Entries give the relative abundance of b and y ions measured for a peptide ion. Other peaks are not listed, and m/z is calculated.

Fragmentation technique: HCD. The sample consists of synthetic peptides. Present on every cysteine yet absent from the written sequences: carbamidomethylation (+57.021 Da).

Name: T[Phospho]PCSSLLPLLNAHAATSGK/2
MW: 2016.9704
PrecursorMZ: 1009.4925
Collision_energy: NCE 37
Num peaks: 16
147.1128 7 y1
204.1343 8 y2
291.1663 11 y3
392.2140 10 y4
463.2511 13 y5
534.2882 23 y6
590.3276 5 y12++
671.3471 42 y7
742.3842 24 y8
856.4272 20 y9
969.5112 12 y10
1082.5953 5 y11
1179.6481 100 y12
1292.7321 25 y13
1492.8481 7 y15
1579.8802 9 y16

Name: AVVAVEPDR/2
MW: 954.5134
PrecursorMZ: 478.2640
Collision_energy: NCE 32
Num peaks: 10
171.1128 80 b2
175.1190 24 y1
270.1812 37 b3
308.1585 4 y5++
341.2183 13 b4
387.1987 54 y3
516.2413 42 y4
615.3097 84 y5
686.3468 100 y6
785.4152 84 y7

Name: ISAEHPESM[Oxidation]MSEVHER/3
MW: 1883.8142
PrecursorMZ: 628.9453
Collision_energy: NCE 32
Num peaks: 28
175.1190 25 y1
201.1234 24 b2
221.1139 10 y3++
270.6481 7 y4++
304.1616 12 y2
335.1694 4 y5++
378.6854 10 y6++
441.2205 40 y3
444.2056 5 y7++
499.7160 11 b9++
538.2620 20 b5
540.2889 36 y4
561.2393 6 y9++
608.7523 3 b11++
669.3315 28 y5
674.2870 63 y11++
742.8165 26 y12++
756.3635 58 y6
764.3574 4 b7
807.3378 5 y13++
842.8563 37 y14++
851.3893 8 b8
886.3723 100 y15++
998.4247 14 b9
1121.4714 8 y9
1216.4973 3 b11
1250.5140 3 y10
1347.5668 29 y11

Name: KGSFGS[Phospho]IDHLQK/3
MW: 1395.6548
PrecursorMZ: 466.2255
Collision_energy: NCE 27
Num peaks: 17
138.0893 7 y2++
147.1128 100 y1
186.1237 12 b2
263.1608 68 y4++
275.1714 24 y2
320.6743 17 y5++
377.2163 10 y6++
388.2554 46 y3
420.2242 12 b4
477.2456 12 b5
505.2106 15 b9++
525.3143 49 y4
561.7526 15 b10++
625.7819 12 b11++
634.7872 27 y11++
640.3413 61 y5
872.3550 7 b8

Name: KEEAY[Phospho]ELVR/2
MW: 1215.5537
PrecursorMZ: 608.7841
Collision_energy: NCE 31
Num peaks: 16
175.1190 52 y1
258.1448 20 b2
274.1874 16 y2
387.1874 11 b3
387.2714 20 y3
415.6940 5 y6++
458.2245 5 b4
516.3140 13 y4
544.7366 2 y8++
701.2542 3 b5
759.3437 33 y5
830.3808 72 y6
943.3809 13 b7
959.4234 54 y7
1042.4492 10 b8
1088.4659 100 y8

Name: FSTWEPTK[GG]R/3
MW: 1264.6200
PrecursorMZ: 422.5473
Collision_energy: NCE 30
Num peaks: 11
175.1190 12 y1
235.1077 9 b2
308.1823 30 y4++
336.1554 2 b3
417.2568 15 y2
465.7432 2 y6++
518.3045 19 y3
522.2347 1 b4
615.3573 100 y4
744.3999 20 y5
930.4792 5 y6

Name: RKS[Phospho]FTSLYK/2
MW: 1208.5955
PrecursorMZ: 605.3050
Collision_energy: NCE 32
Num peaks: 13
147.1128 87 y1
285.2033 26 b2
310.1761 100 y2
423.2602 11 y3
450.7206 4 b7++
510.2922 9 y4
611.3399 5 y5
700.3178 4 b5
758.4083 17 y6
787.3499 3 b6
900.4339 16 b7
925.4067 7 y7
1063.4972 21 b8

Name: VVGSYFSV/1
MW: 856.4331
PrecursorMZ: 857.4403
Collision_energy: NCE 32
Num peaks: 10
118.0863 4 y1
199.1441 100 b2
205.1183 46 y2
256.1656 41 b3
343.1976 71 b4
352.1867 34 y3
506.2609 22 b5
515.2500 7 y4
653.3293 11 b6
740.3614 9 b7

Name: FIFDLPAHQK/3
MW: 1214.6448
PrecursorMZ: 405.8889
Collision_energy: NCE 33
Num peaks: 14
147.1128 4 y1
261.1598 19 b2
275.1714 15 y2
290.6637 35 y5++
347.2057 7 y6++
412.2303 44 y3
478.2534 2 y8++
483.2674 21 y4
523.2551 3 b4
535.2769 1 b9++
580.3202 100 y5
693.4042 19 y6
808.4312 16 y7
955.4996 4 y8